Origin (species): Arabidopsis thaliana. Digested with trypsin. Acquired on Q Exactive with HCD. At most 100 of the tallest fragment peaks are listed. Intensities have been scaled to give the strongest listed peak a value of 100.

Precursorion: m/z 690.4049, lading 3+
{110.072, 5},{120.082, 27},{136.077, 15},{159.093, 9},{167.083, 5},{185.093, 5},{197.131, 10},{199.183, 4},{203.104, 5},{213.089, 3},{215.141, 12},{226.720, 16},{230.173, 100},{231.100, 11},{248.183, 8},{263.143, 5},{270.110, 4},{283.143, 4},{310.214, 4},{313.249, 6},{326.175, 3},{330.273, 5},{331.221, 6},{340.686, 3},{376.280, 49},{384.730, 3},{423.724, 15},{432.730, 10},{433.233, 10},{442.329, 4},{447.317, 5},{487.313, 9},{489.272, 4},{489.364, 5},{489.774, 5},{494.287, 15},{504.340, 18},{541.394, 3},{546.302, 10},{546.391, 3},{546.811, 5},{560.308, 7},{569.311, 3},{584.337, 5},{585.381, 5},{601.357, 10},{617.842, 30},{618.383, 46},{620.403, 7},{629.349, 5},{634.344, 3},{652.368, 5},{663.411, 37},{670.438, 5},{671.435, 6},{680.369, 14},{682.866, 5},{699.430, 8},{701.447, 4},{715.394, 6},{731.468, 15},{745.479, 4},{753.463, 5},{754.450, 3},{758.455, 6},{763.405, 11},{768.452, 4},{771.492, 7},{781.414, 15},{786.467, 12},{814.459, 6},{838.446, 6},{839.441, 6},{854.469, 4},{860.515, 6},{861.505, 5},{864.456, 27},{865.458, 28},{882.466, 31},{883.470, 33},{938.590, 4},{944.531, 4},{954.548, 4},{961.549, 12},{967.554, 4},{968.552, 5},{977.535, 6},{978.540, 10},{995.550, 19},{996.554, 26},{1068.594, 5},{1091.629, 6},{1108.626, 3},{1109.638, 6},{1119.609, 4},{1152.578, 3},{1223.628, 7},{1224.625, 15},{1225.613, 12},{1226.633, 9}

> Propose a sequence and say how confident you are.
1. (tmt)-TYWTTLITEINQK(tmt) | 0.99

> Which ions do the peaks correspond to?
136.077: Imm-Y; 159.093: Imm-W; 230.173: tag ion; 331.221: b1; 376.280: y1; 487.313: y2-NH3; 494.287: b2; 504.340: y2; 601.357: y3-NH3; 618.383: y3; 652.368: a3; 680.369: b3; 731.468: y4; 763.405: b4-H2O; 781.414: b4; 854.469: a5; 860.515: y5; 861.505: y5 isotope; 864.456: b5-H2O; 865.458: b5-H2O isotope; 882.466: b5; 883.470: b5 isotope; 944.531: y6-NH3; 967.554: a6; 977.535: b6-H2O; 995.550: b6; 1108.626: b7

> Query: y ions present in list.
y1, y2, y3, y4 and y5.

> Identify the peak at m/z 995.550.
m/z 995.550 = b6; the first 6 residues (TYWTTL), charge 1+.